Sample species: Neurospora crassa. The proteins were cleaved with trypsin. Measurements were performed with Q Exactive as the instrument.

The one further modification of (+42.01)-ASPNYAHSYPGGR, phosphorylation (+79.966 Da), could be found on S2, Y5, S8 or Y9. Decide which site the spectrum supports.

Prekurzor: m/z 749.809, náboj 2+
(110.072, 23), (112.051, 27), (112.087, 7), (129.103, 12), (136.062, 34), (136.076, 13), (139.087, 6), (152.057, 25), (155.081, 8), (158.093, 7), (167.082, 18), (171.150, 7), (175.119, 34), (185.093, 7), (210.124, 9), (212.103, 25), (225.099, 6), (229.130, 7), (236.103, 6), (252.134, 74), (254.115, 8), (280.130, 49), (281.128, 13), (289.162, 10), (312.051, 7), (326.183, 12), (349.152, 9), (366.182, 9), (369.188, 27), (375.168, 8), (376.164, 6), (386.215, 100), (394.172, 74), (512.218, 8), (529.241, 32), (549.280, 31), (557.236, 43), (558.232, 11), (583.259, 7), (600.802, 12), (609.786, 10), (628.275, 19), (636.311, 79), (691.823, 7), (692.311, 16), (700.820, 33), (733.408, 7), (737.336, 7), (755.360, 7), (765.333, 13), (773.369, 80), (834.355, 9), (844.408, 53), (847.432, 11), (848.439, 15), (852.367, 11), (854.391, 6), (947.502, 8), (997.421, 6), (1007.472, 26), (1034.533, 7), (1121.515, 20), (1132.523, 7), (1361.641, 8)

A fit to y11 2+ at 609.786, y9 at 1007.472 and y10 at 1121.515 is obtained with S2 and not with Y5. The ions y6 at 636.311, y7 at 773.369 and y8 at 844.408 fit S2 and not S8. With the modification on S2 there is a fit to y6 at 636.311, y7 at 773.369 and y8 at 844.408; with it on Y9 there is not. The site is S2, and the peptide is written (+42.01)-AS(+79.97)PNYAHSYPGGR.

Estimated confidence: 99%
Assigned peaks: y1 at 175.119 | y3 at 289.162 | y4 at 386.215 | y5 at 549.280 | y6 at 636.311 | y7 at 773.369 | y8 at 844.408 | y9 at 1007.472 | y10 at 1121.515 | y11 2+ at 609.786 | y1-NH3 at 158.093 | y4-NH3 at 369.188 | y7-H2O at 755.360 | b3-H3PO4 at 280.130 | b4-H3PO4 at 394.172 | b5-H3PO4 at 557.236 | b6-H3PO4 at 628.275 | b7-H3PO4 at 765.333 | b8-H3PO4 at 852.367 | precursor-H3PO4 2+ at 700.820 | internal PG at 155.081 | internal PN at 212.103 | internal HS at 225.099 | internal NYA at 349.152 | internal PNY at 375.168 | internal PNYAH at 583.259 | Imm-H at 110.072 | Imm-R-NH3 at 112.087 | Imm-Y at 136.076